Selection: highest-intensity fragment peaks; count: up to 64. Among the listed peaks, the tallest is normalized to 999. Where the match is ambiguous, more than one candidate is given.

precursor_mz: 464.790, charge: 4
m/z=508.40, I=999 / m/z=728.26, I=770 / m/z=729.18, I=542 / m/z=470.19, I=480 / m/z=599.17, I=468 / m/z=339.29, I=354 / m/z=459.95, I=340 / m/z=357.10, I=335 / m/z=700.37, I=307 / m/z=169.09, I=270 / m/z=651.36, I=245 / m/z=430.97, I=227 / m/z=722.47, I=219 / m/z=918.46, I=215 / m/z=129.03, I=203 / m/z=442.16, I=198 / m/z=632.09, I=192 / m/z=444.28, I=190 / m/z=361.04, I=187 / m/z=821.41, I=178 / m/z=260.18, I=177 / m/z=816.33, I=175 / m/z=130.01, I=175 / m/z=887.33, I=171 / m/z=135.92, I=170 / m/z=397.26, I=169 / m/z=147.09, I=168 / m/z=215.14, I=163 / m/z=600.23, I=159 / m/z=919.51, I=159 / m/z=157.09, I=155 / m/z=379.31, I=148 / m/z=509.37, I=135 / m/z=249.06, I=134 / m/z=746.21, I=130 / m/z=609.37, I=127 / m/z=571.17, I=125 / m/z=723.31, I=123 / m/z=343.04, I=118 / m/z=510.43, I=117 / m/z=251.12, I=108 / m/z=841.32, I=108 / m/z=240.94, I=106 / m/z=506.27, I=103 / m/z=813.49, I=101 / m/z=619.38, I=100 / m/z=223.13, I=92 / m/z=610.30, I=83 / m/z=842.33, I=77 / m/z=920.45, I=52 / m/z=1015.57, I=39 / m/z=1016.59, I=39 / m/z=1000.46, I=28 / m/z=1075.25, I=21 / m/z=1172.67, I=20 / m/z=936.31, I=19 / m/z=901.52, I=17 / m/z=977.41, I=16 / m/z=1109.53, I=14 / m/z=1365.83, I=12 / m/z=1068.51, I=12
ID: RVTLEELPPVLVLHLK
ID confidence: 99%
Not ruled out: nothing close
Modified residues: none
Chemical formula: C87H150N22O22
Calculated mass: 1855.1295 Da
Backbone bonds with an ion: 12 of 15
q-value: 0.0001
Observed mass: 1855.131 Da
Explained peaks:
m/z 129.03: a1 or y1-H2O
m/z 147.09: y1
m/z 260.18: y2
m/z 339.29: y9 3+
m/z 357.10: b3
m/z 397.26: y3
m/z 442.16: a4
m/z 459.95: y8 2+
m/z 470.19: b4
m/z 508.40: y9 2+
m/z 599.17: b5
m/z 600.23: b5 13C
m/z 609.37: y5
m/z 722.47: y6
m/z 723.31: y6 13C
m/z 728.26: b6
m/z 821.41: y7
m/z 841.32: b7
m/z 918.46: y8
m/z 919.51: y8 13C
m/z 1015.57: y9

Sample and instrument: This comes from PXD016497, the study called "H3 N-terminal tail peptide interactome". The specimen is from Xenopus laevis. Experimental condition: material: egg extract; extract: biotinylated H3.3 N-terminal tail peptide pull-down, streptavidin beads. The proteins underwent trypsin digestion. Tandem mass spectra were obtained on Orbitrap Fusion by means of HCD fragmentation. Fragment m/z values are accurate only to about 0.5.